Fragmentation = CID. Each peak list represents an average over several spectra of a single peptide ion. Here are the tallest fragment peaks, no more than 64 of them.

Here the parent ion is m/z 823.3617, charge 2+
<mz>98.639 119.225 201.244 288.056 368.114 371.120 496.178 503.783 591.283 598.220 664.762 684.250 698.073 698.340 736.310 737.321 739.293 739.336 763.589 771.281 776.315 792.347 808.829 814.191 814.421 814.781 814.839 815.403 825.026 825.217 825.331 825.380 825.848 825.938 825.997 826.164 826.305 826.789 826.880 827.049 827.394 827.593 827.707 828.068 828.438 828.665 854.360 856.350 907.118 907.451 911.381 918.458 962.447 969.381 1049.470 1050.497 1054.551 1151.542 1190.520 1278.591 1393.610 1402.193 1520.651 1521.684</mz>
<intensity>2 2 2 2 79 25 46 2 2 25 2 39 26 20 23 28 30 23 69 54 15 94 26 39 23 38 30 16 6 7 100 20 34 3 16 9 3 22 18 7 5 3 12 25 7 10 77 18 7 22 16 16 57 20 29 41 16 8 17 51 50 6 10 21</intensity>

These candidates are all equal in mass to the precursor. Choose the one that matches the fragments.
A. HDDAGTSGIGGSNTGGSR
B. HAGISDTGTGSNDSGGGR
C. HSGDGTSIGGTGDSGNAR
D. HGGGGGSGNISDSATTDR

HDDAGTSGIGGSNTGGSR, option A. Matching b and y ions: 12 for A, 2 for B, 1 for C and 1 for D.

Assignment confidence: near certain, 99%
Matched peaks: {"591.28": "y6", "792.35": "y9", "962.45": "y11", "1049.47": "y12", "1278.59": "y15", "1393.61": "y16", "368.11": "b3", "496.18": "b5", "684.25": "b7", "854.36": "b9", "911.38": "b10", "736.31": "b17^2+", "1190.52": "y14-NH3", "814.84": "precursor-NH3^2+"}